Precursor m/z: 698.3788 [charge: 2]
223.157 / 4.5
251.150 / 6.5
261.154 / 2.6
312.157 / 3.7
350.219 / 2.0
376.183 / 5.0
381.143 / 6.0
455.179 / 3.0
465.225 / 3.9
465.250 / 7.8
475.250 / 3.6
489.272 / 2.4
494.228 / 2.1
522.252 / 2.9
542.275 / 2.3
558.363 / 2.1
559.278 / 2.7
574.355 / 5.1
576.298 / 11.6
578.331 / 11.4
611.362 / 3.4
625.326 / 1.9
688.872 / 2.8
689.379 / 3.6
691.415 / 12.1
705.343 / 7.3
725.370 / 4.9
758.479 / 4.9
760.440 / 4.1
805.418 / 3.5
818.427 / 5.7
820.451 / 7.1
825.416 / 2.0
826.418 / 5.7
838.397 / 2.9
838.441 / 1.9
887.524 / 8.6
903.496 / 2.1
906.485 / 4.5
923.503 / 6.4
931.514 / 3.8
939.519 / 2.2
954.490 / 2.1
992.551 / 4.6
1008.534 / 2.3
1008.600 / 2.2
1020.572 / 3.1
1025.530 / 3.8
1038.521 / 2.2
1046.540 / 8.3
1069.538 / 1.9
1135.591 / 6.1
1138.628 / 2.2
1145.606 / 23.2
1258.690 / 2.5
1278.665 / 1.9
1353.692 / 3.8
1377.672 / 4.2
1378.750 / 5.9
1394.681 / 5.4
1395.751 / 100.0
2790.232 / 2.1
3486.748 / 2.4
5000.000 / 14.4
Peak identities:
y2+ +NK	261.15
y3+ +D	376.18
y4+ +L	489.27
y5+ +S	576.30
y6+ +E	705.34
y7+ +I	818.43
y8+ +L	931.51
y9+ +D	1046.54
y10+ +V	1145.61
y11+ +I	1258.69
b2+ +HI	251.15
b3+ +V	350.22
b4+ +D	465.25
b5+ +L	578.33
b6+ +I	691.42
b7+ +E	820.45
b9+ +SL	1020.57
b10+ +D	1135.59
b11++ +N	625.33
y5-NH3+	559.28
a2+	223.16
parent-H2O++	689.38
parent+	1395.75
Possible sequences:
1) HIVDLIESLDNK (prob. 99%)
Mods: none | Elemental formula: C61H102N16O21 | Monoisotopic mass: 1394.7405 Da | Mass error: +1.8 ppm | Intensity explained: 61% | Backbone bonds with an ion: 11 of 11 | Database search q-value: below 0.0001 | Stretches of unproven order: none

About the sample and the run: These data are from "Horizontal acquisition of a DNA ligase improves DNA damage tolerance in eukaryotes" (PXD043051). Sampled organism(s): Adineta vaga. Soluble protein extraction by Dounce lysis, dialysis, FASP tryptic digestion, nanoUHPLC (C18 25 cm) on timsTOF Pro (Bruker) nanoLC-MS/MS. The sample: material: whole animal soluble protein extract. Protease: trypsin. The instrument in this experiment was timsTOF Pro.